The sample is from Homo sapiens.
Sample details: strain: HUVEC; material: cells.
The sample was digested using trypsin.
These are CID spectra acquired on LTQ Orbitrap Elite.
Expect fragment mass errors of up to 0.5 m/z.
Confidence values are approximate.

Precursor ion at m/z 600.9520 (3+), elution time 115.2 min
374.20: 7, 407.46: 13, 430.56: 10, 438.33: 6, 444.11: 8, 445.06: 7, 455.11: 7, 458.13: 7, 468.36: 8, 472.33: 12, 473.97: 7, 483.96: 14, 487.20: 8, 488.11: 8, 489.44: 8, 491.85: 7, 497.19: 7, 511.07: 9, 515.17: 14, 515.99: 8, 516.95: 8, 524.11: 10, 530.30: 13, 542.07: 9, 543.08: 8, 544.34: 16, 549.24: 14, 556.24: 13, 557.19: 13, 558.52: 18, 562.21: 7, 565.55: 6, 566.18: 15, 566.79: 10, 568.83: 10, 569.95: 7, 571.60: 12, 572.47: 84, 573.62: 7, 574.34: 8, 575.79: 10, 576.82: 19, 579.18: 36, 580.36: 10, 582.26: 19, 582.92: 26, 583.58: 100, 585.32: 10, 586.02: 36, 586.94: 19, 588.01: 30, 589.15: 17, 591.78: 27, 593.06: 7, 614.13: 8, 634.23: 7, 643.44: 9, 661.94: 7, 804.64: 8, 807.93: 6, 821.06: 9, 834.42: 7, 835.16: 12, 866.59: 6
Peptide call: AAGWMAMFMGLNLMTR, 90%
PTMs: none; Formula: C79H125N21O19S4; Monoisotopic mass: 1799.8343 Da; Backbone bonds with an ion: 2 of 15; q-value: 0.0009; Species: Homo sapiens; Residues whose order the peaks leave open: A1-M7, M9-R16
Peak identities:
* 468.36 = y8(2+)
* 542.07 = y9(2+)